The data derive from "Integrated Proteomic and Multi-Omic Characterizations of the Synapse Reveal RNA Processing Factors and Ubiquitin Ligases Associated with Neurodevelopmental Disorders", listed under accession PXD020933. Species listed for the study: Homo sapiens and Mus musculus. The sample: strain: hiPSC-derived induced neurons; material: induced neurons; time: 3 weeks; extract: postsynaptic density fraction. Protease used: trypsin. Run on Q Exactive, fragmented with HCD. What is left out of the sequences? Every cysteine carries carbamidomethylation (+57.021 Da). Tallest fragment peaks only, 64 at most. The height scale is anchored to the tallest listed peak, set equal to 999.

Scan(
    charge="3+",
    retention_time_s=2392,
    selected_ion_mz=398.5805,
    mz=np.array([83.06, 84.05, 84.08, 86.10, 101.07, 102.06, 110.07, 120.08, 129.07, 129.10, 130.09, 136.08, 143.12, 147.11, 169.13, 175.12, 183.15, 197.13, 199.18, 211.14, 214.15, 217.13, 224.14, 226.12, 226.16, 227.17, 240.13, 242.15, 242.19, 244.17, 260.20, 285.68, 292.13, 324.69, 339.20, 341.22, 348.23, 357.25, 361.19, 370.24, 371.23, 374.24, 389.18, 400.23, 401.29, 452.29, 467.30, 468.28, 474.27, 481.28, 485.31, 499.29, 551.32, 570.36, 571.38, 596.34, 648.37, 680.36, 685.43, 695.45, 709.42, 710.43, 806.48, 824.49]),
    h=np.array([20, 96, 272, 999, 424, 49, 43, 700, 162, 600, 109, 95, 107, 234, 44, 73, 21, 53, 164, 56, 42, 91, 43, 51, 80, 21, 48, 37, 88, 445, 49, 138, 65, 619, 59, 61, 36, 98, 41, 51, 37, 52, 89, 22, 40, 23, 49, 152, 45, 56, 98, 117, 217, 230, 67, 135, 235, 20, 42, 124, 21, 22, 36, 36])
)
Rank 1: GALKEPLQLPK
Posterior probability: 50%
Other possibilities: GALKEPIQLPK, 50%
I/L variants: identical fragment masses.
Neutral mass: 1192.720 Da
Labelled peaks (first sequence): 84.05 imm E-H2O | 84.08 imm K-NH3 | 86.10 imm L/I | 101.07 a2 | 102.06 imm E | 129.07 b2 | 129.10 y1-H2O | 130.09 y1-NH3 | 147.11 y1 | 183.15 internal-PL-CO | 211.14 internal-PL | 214.15 a3 | 224.14 b3-H2O | 226.16 y2-H2O | 242.15 b3 | 242.19 internal-LK | 244.17 y2 | 339.20 internal-PLQ | 348.23 y6^2 | 357.25 y3 | 370.24 b4 | 371.23 internal-LKE | 452.29 internal-PLQL | 467.30 y4-H2O | 468.28 y4-NH3 | 481.28 b5-H2O | 485.31 y4 | 499.29 b5 | 596.34 b6 | 695.45 y6 | 709.42 b7 | 806.48 y7-H2O | 824.49 y7